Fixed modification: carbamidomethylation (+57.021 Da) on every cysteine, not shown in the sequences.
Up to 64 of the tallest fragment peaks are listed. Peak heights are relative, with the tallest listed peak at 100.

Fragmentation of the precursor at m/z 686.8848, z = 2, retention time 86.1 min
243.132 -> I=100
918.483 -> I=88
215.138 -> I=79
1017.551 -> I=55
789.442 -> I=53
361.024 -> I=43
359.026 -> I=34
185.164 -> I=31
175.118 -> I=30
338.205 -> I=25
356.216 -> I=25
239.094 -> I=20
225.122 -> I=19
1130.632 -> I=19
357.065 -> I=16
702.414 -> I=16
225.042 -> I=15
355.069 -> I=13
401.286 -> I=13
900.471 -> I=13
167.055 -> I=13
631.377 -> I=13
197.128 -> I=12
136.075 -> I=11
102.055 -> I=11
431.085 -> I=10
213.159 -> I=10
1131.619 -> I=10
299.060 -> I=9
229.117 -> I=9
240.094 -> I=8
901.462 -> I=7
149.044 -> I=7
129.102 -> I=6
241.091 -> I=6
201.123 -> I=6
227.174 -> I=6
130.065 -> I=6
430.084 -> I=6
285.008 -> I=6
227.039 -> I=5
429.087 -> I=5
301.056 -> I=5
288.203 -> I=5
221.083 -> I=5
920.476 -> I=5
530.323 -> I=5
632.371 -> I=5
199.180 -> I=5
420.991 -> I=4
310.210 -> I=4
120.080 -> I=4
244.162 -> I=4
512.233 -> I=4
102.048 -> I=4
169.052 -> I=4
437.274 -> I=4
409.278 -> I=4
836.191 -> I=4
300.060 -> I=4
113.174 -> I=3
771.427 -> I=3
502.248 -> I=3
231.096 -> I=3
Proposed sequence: ELLVESATELLR (prob. 0.99)
Calculated monoisotopic mass: 1371.7609 Da; Matched intensity: 67%; Bonds covered: 10 of 11; Protein's organism: Nitrospira moscoviensis; Precursor neutral mass: 1371.755 Da; Stretches of unproven order: E1-L2
Peaks accounted for:
  243.132 b2
  918.483 y8
  215.138 a2
  1017.551 y9
  789.442 y7
  185.164 LV-CO internal
  175.118 y1
  338.205 b3-H2O
  356.216 b3
  225.122 b2-H2O
  1130.632 y10
  702.414 y6
  401.286 y3
  900.471 y8-H2O
  631.377 y5
  102.055 a1
  213.159 LV internal
  229.117 VE internal
  901.462 y8-NH3
  201.123 VE-CO internal
  227.174 LL internal
  288.203 y2
  530.323 y4
  199.180 LL-CO internal
  437.274 b4-H2O
  771.427 y7-H2O
  231.096 TE internal

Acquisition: Organism of origin: Nitrospira moscoviensis. The sample: run type: fraction series; strain: M-1; genome: NZ_CP011801.1; material: cells; medium: NOB mineral salts medium with nitrite; setting: membrane bioreactor, steady state; extract: soluble protein fraction, high pH reversed-phase fractionated; fraction: high pH fraction 4. Peptides were produced with trypsin as the protease. The instrument used was Q Exactive.